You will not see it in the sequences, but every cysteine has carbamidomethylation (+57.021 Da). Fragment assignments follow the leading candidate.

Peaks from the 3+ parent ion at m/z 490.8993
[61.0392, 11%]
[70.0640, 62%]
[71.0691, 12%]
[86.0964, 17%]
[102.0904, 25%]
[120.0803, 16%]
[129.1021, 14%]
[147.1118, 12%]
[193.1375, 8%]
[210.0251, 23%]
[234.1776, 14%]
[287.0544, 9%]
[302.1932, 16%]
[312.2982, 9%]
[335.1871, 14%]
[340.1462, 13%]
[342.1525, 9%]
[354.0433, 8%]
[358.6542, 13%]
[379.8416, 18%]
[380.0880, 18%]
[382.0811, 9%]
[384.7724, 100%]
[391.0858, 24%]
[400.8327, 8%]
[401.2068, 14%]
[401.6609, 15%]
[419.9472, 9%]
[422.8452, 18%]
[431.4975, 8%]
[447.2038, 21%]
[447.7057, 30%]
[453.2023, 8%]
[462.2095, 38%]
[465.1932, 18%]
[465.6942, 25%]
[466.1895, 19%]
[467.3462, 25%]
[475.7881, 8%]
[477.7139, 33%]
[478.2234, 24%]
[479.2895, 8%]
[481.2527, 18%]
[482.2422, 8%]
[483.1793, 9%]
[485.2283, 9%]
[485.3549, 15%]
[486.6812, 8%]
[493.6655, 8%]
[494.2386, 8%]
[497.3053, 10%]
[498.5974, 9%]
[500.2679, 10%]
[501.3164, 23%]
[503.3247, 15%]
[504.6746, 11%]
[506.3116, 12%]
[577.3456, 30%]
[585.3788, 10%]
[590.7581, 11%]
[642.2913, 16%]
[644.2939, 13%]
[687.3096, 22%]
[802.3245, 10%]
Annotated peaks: nothing assigned
Proposed peptide: unassigned

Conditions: Source species: Equus caballus. Recorded for this sample: material: spermatozoa; method: UHPLC-Q-TOF MS/MS, positive mode. For digestion, trypsin was used. These are CID spectra.